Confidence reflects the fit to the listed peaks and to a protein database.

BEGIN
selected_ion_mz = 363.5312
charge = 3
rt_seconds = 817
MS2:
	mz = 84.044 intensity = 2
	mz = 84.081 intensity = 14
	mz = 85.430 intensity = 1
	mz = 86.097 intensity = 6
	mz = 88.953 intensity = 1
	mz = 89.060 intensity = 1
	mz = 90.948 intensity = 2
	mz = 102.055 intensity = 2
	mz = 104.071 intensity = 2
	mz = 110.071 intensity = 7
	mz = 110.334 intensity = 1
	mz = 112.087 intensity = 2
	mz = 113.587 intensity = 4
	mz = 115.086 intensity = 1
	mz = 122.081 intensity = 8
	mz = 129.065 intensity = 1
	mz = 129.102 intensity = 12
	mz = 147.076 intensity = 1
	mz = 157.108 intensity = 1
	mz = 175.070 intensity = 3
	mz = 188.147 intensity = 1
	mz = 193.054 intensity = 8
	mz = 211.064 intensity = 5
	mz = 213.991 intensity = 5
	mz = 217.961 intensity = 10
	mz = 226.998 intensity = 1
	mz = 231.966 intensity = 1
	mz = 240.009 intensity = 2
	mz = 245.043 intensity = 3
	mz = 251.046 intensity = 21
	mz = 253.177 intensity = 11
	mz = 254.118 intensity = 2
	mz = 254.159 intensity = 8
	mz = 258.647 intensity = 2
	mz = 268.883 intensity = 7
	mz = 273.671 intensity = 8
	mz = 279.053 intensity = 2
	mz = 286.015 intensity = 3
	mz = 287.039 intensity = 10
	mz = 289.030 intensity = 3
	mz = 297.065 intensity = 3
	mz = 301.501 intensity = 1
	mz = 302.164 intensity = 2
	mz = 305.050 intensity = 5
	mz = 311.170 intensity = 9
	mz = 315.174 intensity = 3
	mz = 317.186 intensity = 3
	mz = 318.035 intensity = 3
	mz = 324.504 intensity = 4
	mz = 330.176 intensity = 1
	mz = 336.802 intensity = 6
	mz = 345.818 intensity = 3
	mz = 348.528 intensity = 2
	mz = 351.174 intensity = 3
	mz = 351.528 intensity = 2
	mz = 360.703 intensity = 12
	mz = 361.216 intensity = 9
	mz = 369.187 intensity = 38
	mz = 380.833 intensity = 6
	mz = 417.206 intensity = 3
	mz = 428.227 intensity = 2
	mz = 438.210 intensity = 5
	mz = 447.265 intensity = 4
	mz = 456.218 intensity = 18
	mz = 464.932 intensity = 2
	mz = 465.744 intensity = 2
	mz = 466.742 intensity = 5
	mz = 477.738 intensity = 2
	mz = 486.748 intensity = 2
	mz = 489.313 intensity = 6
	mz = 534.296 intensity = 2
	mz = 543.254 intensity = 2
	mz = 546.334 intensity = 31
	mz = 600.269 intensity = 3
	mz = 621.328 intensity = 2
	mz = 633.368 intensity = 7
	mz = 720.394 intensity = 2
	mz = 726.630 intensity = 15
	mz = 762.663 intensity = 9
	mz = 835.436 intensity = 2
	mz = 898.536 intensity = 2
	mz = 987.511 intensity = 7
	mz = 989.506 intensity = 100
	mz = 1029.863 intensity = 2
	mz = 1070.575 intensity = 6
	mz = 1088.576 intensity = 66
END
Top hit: RPDSSGKRSV [0.99]
Error: -1.5 ppm | Protein match: Protein FAM219B (FAM219B, Q5XKK7) | Protein's organism: Homo sapiens | Measured neutral mass: 1087.572 Da
Fragment ions:
| m/z | ion |
|---|---|
| 84.081 | immonium K-NH3 |
| 112.087 | immonium R-NH3 |
| 254.159 | b2+ |
| 273.671 | y5++ |
| 317.186 | y6++ |
| 351.174 | b3-H2O+ |
| 360.703 | y7++ |
| 361.216 | y3+ |
| 369.187 | b3+ |
| 428.227 | a4+ |
| 438.210 | b4-H2O+ |
| 456.218 | b4+ |
| 466.742 | y9++ |
| 477.738 | b9-NH3++ |
| 489.313 | y4+ |
| 543.254 | b5+ |
| 546.334 | y5+ |
| 600.269 | b6+ |
| 633.368 | y6+ |
| 720.394 | y7+ |
| 835.436 | y8+ |
| 1088.576 | p+ |

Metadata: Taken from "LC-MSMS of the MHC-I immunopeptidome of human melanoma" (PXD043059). The sample was prepared from Homo sapiens. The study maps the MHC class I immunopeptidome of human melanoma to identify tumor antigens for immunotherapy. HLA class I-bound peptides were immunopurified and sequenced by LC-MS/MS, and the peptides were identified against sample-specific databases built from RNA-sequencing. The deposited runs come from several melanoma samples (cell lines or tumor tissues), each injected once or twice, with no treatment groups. Conditions of this sample: extract: MHC class I immunoprecipitated peptides. Keep in mind that nobody digested this sample with a protease before measuring it. Acquired on orbitrap.